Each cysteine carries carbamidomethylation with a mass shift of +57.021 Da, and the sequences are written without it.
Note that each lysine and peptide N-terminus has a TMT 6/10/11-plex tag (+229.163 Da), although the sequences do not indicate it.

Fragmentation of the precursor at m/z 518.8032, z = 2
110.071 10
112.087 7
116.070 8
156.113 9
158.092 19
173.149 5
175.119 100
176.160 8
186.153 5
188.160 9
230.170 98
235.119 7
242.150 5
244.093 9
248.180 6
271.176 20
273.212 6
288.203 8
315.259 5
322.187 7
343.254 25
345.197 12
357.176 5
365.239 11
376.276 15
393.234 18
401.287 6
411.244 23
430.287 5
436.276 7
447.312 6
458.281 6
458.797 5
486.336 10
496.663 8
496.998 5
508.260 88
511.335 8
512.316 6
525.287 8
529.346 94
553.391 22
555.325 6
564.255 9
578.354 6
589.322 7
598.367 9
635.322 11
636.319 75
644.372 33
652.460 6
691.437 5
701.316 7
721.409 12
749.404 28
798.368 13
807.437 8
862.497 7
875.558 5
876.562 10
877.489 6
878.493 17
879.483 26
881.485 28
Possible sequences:
- LSDFGIR, low, 60%
- another sequence or form, low, 40%
Annotated peaks:
112.087: immonium R-NH3
158.092: y1-NH3
175.119: y1
230.170: intact tag
271.176: y2-NH3
288.203: y2
315.259: a1
343.254: b1
430.287: b2
721.409: a5
749.404: b5

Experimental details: The origin of the sample is Rattus norvegicus. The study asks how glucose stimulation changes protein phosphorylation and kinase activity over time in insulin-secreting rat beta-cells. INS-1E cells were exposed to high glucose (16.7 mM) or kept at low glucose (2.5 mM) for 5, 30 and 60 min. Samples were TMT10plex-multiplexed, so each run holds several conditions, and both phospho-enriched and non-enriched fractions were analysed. Enzymatic digestion was performed using trypsin. Data were collected on LTQ Orbitrap Elite.